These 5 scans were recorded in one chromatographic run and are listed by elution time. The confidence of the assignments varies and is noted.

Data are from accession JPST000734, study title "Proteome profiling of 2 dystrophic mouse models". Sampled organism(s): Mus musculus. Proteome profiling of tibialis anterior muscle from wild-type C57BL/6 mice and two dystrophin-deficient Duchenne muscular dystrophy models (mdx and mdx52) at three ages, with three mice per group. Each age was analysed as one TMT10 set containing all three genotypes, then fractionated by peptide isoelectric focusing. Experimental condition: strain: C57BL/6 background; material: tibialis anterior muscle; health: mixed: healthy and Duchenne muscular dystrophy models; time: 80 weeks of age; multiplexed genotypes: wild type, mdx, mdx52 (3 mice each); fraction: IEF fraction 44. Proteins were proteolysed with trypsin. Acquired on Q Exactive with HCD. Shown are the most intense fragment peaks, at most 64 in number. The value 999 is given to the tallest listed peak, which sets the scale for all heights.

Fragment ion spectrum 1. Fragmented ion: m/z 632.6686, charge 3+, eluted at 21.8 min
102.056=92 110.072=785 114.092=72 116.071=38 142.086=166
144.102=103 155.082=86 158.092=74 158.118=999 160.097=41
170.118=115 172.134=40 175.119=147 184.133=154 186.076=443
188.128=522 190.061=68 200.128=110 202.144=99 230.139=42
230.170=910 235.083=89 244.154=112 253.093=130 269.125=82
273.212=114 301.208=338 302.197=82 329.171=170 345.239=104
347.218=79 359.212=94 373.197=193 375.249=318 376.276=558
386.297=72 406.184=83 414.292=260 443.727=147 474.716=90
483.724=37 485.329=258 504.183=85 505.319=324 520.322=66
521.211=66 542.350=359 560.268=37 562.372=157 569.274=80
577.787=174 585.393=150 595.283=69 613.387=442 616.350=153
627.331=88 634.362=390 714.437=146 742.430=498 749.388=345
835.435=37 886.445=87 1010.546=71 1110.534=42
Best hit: (+229.16)-ALAGAEPGNHDEEK(+229.16)
Estimated probability: 0.99
PTMs: a TMT 6/10/11-plex tag on the N-terminus and a TMT 6/10/11-plex tag on K14; Precursor mass error: +2.6 ppm; Share of listed intensity explained: 59%; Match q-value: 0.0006; Species: Mus musculus
Fragment annotation:
102.06 E immonium
110.07 H immonium
155.08 int(PG)
230.17 whole tag
244.15 y2-18^2+
253.09 int(HD)
269.13 int(PGN)
273.21 a1
301.21 b1
376.28 y1
386.30 a2
406.18 int(PGNH)
414.29 b2
443.73 y5^2+
485.33 b3
505.32 y2
521.21 int(PGNHD)
542.35 b4
569.27 y8-17^2+
577.79 y8^2+
585.39 a5
613.39 b5
616.35 y3-18
634.36 y3
714.44 a6
742.43 b6
749.39 y4
886.45 y5
1010.55 b9

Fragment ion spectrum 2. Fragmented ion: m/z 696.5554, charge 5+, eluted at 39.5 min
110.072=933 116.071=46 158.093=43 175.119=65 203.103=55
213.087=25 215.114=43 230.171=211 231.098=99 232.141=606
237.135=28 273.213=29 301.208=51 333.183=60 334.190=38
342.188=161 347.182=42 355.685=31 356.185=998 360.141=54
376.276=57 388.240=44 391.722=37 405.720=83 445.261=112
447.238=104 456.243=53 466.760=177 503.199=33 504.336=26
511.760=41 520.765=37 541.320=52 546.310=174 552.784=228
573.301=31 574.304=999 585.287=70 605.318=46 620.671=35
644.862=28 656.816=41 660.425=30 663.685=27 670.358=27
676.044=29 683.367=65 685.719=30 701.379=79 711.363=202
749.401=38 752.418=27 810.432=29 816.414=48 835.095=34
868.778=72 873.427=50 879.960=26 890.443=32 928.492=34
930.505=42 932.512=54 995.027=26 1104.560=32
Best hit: unknown

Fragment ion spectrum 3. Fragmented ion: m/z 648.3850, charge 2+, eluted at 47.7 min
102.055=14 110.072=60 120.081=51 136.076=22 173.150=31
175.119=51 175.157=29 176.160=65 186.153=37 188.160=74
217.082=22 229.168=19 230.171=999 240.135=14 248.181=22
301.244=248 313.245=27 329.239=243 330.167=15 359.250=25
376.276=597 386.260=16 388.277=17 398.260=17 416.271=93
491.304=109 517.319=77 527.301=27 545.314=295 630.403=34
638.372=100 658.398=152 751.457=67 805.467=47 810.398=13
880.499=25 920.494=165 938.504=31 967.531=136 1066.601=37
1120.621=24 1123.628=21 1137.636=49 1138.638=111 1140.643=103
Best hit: (+229.16)-VSELFDK(+229.16)
Estimated probability: 0.99
PTMs: a TMT 6/10/11-plex tag on the N-terminus and a TMT 6/10/11-plex tag on K7; Precursor mass error: +1.2 ppm; Share of listed intensity explained: 81%; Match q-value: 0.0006; Species: Mus musculus
Fragment annotation:
102.06 E immonium
120.08 F immonium
217.08 int(SE)
230.17 whole tag
301.24 a1
329.24 b1
330.17 int(SEL)
359.25 y1-17
376.28 y1
388.28 a2
398.26 b2-18
416.27 b2
491.30 y2
517.32 a3
527.30 b3-18
545.31 b3
630.40 a4
638.37 y3
658.40 b4
751.46 y4
805.47 b5
880.50 y5
920.49 b6
967.53 y6

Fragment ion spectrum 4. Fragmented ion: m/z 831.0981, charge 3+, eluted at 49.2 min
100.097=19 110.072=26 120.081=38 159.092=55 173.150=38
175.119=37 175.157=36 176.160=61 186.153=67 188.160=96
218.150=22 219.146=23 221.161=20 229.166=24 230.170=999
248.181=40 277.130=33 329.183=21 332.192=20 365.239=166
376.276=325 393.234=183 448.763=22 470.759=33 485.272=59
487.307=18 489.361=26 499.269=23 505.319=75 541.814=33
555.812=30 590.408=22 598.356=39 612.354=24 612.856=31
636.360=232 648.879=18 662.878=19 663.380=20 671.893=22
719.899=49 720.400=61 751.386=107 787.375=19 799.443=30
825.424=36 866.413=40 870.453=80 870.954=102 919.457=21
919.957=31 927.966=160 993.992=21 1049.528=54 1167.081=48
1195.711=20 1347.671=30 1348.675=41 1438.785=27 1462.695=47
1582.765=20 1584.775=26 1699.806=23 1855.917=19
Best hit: no confident match

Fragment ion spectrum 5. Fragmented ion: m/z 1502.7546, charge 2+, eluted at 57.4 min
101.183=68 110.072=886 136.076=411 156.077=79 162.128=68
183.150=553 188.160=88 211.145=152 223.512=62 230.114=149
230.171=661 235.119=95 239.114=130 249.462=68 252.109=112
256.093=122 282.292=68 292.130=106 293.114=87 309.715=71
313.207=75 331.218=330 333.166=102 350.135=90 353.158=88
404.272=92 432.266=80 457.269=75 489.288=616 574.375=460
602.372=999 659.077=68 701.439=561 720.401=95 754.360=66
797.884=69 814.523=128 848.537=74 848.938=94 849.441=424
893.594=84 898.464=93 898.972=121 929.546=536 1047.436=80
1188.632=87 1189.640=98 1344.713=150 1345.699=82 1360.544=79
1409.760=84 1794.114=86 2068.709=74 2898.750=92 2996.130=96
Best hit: not identified